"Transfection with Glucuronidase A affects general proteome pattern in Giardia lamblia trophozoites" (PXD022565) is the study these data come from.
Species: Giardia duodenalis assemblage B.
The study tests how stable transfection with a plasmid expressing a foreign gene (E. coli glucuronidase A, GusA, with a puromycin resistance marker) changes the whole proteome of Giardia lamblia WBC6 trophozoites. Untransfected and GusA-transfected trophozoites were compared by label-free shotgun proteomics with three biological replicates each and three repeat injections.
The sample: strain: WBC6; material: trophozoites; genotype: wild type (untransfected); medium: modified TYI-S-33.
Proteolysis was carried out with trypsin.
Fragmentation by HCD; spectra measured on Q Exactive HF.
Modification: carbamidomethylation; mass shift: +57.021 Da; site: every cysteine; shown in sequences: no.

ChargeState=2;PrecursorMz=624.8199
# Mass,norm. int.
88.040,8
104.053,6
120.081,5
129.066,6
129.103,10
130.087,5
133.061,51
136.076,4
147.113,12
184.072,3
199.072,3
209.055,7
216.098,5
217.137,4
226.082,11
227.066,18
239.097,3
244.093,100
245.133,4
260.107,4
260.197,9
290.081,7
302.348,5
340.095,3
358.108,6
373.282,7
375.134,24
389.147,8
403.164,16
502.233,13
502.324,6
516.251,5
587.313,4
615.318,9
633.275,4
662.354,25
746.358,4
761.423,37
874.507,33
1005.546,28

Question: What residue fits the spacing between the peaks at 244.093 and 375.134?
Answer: Peak-to-peak difference 131.041; matches methionine (M), residue mass 131.040.

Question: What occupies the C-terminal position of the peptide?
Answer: It is lysine (K).

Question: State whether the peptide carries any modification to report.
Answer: None.

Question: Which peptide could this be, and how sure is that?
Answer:
#1 DQMLVCELIK (very high)

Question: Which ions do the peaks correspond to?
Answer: a1 (88.040); M immonium (104.053); y1-H2O (129.103); y1-NH3 (130.087); y1 (147.113); a2 (216.098); int. ML-CO (217.137); b2-H2O (226.082); b2-NH3 (227.066); b2 (244.093); int. ML (245.133); int. QM (260.107); y2 (260.197); int. CE (290.081); b3-NH3 (358.108); y3 (373.282); b3 (375.134); int. VCE (389.147); int. CEL (403.164); int. LVCE (502.233); y4 (502.324); int. CELI (516.251); y5 (662.354); y6 (761.423); y7 (874.507); y8 (1005.546)

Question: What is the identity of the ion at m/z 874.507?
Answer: m/z 874.507 is y7: the last 7 residues (LVCELIK), charge 1+.

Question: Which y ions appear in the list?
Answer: y1, y2, y3, y4, y5, y6, y7 and y8.